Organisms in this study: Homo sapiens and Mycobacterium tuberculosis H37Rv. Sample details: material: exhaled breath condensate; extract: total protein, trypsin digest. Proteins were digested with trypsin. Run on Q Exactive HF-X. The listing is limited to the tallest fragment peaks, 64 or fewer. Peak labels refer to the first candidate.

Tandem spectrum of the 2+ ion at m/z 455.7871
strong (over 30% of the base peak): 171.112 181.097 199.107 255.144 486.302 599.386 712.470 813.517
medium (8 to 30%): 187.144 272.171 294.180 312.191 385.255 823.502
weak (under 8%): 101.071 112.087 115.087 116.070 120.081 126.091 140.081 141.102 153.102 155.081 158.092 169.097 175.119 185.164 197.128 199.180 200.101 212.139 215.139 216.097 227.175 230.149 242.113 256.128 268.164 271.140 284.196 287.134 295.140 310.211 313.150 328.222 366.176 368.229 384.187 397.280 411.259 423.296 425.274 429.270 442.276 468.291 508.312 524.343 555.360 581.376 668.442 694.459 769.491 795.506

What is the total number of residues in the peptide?
Peptide length = 8 residues.

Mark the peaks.
175.119: y1 +R
272.171: y2 +P
385.255: y3 +L
486.302: y4 +T
599.386: y5 +L
712.470: y6 +L
813.517: y7 +T
199.107: b2 +PT
312.191: b3 +L
425.274: b4 +L
158.092: y1-NH3
255.144: y2-NH3
368.229: y3-NH3
468.291: y4-H2O
581.376: y5-H2O
694.459: y6-H2O
795.506: y7-H2O
181.097: b2-H2O
294.180: b3-H2O
508.312: b5-H2O
171.112: a2
284.196: a3
397.280: a4
187.144: internal TL-CO
197.128: internal TL-H2O
199.180: internal LL-CO
215.139: internal TL
227.175: internal LL
310.211: internal TLL-H2O
328.222: internal TLL
429.270: internal TLLT
112.087: imm R-NH3

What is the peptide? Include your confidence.
  PTLLTLPR (confidence 99%)

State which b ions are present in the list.
b2, b3 and b4.

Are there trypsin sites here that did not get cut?
Count: 0.

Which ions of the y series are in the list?
y1, y2, y3, y4, y5, y6 and y7.

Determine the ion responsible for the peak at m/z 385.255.
Ion y3 is the peak at m/z 385.255: the last 3 residues (LPR), charge 1+.